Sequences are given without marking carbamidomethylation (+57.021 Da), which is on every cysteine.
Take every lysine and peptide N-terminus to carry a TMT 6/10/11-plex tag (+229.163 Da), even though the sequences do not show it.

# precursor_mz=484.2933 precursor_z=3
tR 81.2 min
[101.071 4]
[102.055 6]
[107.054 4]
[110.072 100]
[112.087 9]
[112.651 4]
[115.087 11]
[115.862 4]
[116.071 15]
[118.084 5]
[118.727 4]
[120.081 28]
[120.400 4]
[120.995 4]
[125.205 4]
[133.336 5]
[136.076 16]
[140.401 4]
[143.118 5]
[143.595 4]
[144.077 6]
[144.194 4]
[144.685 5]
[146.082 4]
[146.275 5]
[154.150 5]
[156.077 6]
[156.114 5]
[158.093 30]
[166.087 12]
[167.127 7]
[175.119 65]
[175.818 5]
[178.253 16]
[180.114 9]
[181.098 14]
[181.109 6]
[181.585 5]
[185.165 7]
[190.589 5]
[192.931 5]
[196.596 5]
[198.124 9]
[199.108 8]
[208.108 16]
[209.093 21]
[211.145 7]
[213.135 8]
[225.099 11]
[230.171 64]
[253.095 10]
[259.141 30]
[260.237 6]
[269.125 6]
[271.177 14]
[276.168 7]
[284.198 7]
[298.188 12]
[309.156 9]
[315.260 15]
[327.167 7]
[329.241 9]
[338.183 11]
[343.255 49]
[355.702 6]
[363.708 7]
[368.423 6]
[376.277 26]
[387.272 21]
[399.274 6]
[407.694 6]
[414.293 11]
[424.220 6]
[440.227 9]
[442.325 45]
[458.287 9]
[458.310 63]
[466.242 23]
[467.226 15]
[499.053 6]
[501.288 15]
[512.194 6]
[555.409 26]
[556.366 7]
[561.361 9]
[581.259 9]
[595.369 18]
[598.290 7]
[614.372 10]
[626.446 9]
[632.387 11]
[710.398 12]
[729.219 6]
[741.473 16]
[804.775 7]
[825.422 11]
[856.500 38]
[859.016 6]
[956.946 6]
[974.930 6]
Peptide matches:
#1 IVLADDHAVLR (0.99)
Modifications: only the fixed ones
Formula: C62[13C]4H112N17[15N]O18
Error: +5.1 ppm
Explained intensity: 50%
Backbone bonds with an ion: 9 of 10
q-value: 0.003
Protein: Stage 0 sporulation protein A homolog (Dhaf_1194, B8G137)
Location: 7-17
Precursor neutral mass: 1449.858 Da
Order not fixed by the main ion series: V9-L10
Annotation:
110.072	imm. H
112.087	imm. R-NH3
158.093	y1-NH3
175.119	y1
225.099	internal DH-CO
230.171	whole tag
253.095	internal DH
271.177	y2-NH3
284.198	internal VLA
298.188	y5++
315.260	a1
343.255	b1
355.702	y6++
387.272	y3
442.325	b2
458.310	y4
555.409	b3
595.369	y5
626.446	b4
710.398	y6
741.473	b5
825.422	y7
856.500	b6

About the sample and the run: The sample analysed here came from Desulfitobacterium hafniense DCB-2. Sample conditions: strain: DCB-2; material: cells; extract: OFF-Gel peptide fraction; fraction: 03. The protein sample was treated with trypsin for digestion. The fragmentation method was HCD, and the measurements were made on Orbitrap Fusion Lumos.